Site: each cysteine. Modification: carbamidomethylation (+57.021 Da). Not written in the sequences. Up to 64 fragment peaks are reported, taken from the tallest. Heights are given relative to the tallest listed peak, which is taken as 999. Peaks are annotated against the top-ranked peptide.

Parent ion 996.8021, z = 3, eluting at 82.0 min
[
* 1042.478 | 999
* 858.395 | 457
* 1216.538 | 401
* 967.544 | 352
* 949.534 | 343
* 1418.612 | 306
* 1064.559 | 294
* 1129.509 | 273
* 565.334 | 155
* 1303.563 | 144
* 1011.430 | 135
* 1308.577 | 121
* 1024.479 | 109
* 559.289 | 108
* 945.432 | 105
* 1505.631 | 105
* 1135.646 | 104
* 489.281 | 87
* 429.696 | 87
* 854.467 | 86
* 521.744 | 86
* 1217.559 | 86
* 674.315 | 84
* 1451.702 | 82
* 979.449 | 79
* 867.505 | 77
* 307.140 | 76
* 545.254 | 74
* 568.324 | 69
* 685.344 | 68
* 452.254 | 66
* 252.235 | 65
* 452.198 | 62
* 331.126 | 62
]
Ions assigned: 559.289 = y5, 674.315 = y6, 858.395 = y8, 429.696 = y8++, 945.432 = y9, 1042.478 = y10, 521.744 = y10++, 1129.509 = y11, 1216.538 = y12, 1303.563 = y13, 1418.612 = y14, 1505.631 = y15, 1011.430 = y21++, 452.254 = b5, 565.334 = b6, 967.544 = b10, 1135.646 = b12, 1024.479 = y10-H2O, 949.534 = b10-H2O
Potential peptides:
  LPGPSLISTTPASSSSSN(+0.98)SSSPSPSDTSSHK | 0.90
Modified residues: deamidation on N18
Formula: C122H198N34O53
Monoisotopic mass: 2987.3843 Da
Precursor error: +0.0 ppm
Explained intensity: 76%
Cleavages seen: 14 of 30
Taxon: Mus musculus
Order not shown by the fragments: L1-S5, I7-T10, P11-A12, P24-S25, T27-K31

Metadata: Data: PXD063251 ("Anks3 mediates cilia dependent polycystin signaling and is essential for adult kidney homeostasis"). The analysed material came from Mus musculus. The study asks how Anks3 mediates cilia-dependent polycystin signaling in the kidney. Anks3 was immunoprecipitated from primary kidney cell cultures of an inducible Pkd1 conditional mouse line, with (Pkd1 knockout) or without (wild type) in vitro doxycycline induction, three mice each. The Anks3 interactors and phosphorylation changes were compared by label-free proteomics. Conditions of this sample: strain: Pkd1 flox/flox; Pax8rtTA; TetOCre; material: primary kidney cell culture; extract: anti-Anks3 immunoprecipitate, 75 kDa gel band. Peptides were produced with trypsin as the protease. Mass spectrometer used: Q Exactive Plus.